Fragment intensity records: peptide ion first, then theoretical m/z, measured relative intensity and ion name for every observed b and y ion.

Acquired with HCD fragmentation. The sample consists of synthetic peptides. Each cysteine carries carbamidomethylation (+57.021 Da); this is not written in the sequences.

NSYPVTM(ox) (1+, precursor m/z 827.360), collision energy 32
166.053 : 6% y1
202.082 : 7% b2
267.101 : 73% y2
365.146 : 21% b3
366.169 : 3% y3
462.198 : 5% b4
463.222 : 100% y4
626.285 : 9% y5

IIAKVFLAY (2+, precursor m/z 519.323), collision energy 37
182.081 : 100% y1
227.175 : 26% b2
253.118 : 34% y2
298.213 : 5% b3
366.202 : 2% y3
426.307 : 7% b4
513.271 : 2% y4
525.376 : 11% b5
672.444 : 27% b6
740.434 : 3% y6
785.528 : 10% b7
811.471 : 19% y7
856.565 : 3% b8
924.555 : 4% y8

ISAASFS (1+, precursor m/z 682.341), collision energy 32
201.123 : 49% b2
253.118 : 69% y2
272.160 : 100% b3
340.150 : 23% y3
343.198 : 51% b4
411.187 : 13% y4
430.230 : 28% b5
577.298 : 13% b6

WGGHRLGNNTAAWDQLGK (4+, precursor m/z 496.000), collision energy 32
147.113 : 12% y1
204.134 : 36% y2
301.130 : 1% b3
317.218 : 33% y3
331.499 : 1% b9+++
365.181 : 38% b10+++
373.695 : 7% y6++
382.701 : 4% b7++
409.214 : 4% y7++
438.188 : 2% b4
439.723 : 31% b8++
445.277 : 21% y4
496.744 : 100% b9++
547.268 : 66% b10++
560.304 : 99% y5
582.786 : 51% b11++
594.290 : 7% b5
609.299 : 5% y11++
618.305 : 28% b12++
746.383 : 62% y6
772.402 : 5% y14++
817.420 : 69% y7
878.438 : 9% b8
888.457 : 15% y8
992.481 : 2% b9
1235.603 : 1% b12

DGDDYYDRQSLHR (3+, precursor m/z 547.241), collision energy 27
173.056 : 24% b2
175.119 : 6% y1
288.083 : 21% b3
312.178 : 6% y2
398.730 : 15% y6++
403.110 : 14% b4
425.262 : 6% y3
456.244 : 24% y7++
512.294 : 6% y4
537.776 : 90% y8++
566.173 : 4% b5
619.307 : 79% y9++
640.353 : 3% y5
676.821 : 100% y10++
733.303 : 1% b12++
734.334 : 76% y11++
762.845 : 20% y12++

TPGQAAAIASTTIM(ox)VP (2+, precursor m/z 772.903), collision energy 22
116.071 : 58% y1
215.139 : 83% y2
362.174 : 67% y3
526.262 : 17% b6
597.299 : 33% b7
710.383 : 100% b8
764.386 : 25% y7
781.420 : 75% b9
835.423 : 8% y8
868.452 : 17% b10
969.500 : 25% b11
1070.548 : 42% b12
1183.632 : 42% b13
1330.667 : 58% b14
1429.736 : 17% b15

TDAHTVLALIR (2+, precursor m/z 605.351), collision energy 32
175.119 : 30% y1
217.082 : 13% b2
288.203 : 8% y2
425.178 : 27% b4
461.795 : 37% y8++
472.324 : 21% y4
497.314 : 29% y9++
526.226 : 21% b5
554.827 : 7% y10++
585.408 : 39% y5
625.294 : 7% b6
684.477 : 66% y6
785.524 : 100% y7
809.415 : 7% b8
922.583 : 16% y8
993.620 : 7% y9

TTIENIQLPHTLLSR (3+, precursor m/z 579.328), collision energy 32
203.103 : 29% b2
262.151 : 5% y2
316.187 : 2% b3
363.716 : 7% y6++
375.235 : 5% y3
412.243 : 20% y7++
445.229 : 2% b4
468.785 : 7% y8++
488.319 : 5% y4
532.814 : 9% y9++
589.367 : 21% y5
646.378 : 17% y11++
672.356 : 1% b6
710.899 : 21% y12++
726.426 : 7% y6
767.441 : 10% y13++
823.478 : 100% y7
936.562 : 21% y8
1064.621 : 18% y9
1177.705 : 3% y10
1291.748 : 2% y11

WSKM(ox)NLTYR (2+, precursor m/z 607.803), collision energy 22
175.119 : 11% y1
274.119 : 11% b2
338.182 : 7% y2
402.214 : 7% b3
407.200 : 2% y6++
439.230 : 20% y3
471.247 : 100% y7++
514.763 : 68% y8++
549.249 : 7% b4
552.314 : 7% y4
666.357 : 16% y5
776.376 : 7% b6
813.392 : 41% y6
941.487 : 18% y7
1028.519 : 14% y8
1040.487 : 7% b8

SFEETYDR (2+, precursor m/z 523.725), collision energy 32
175.119 : 22% y1
235.108 : 36% b2
277.632 : 3% y4++
290.146 : 9% y2
364.150 : 5% b3
453.209 : 15% y3
554.257 : 37% y4
683.299 : 48% y5
812.342 : 100% y6
959.411 : 2% y7